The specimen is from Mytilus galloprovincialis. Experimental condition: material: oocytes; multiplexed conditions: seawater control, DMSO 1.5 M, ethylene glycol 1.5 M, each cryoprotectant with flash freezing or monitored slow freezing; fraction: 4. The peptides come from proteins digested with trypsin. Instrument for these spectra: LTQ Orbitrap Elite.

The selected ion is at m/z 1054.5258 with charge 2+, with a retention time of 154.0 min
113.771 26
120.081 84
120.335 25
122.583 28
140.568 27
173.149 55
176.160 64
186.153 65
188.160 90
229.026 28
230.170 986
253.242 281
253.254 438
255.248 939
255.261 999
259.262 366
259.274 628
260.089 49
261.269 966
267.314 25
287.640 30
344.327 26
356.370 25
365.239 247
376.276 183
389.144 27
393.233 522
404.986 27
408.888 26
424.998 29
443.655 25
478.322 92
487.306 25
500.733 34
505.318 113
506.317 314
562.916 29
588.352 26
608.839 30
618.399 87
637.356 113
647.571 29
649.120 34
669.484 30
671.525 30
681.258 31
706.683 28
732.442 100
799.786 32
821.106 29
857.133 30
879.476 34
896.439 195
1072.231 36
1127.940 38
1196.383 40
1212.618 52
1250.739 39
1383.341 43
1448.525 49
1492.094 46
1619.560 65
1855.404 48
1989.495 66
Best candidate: [+229.1629]-YIMSGDFSMDNLEK[+229.1629]
Certainty: 99%
Competing matches: none
Formula: C87[13C]8H148N18[15N]2O29S2
Theoretical neutral mass: 2107.0372 Da
Precursor mass error: -0.1 ppm
Cleavages seen: 8 of 13
Annotated peaks: 376.276 = y(1) | 505.318 = y(2) | 618.399 = y(3) | 732.442 = y(4) | 1212.618 = y(8) | 393.233 = b(1) | 506.317 = b(2) | 637.356 = b(3) | 896.439 = b(6) | 487.306 = y(2)-H2O | 365.239 = a(1) | 478.322 = a(2) | 260.089 = int SGD | 120.081 = F immonium | 230.170 = whole tag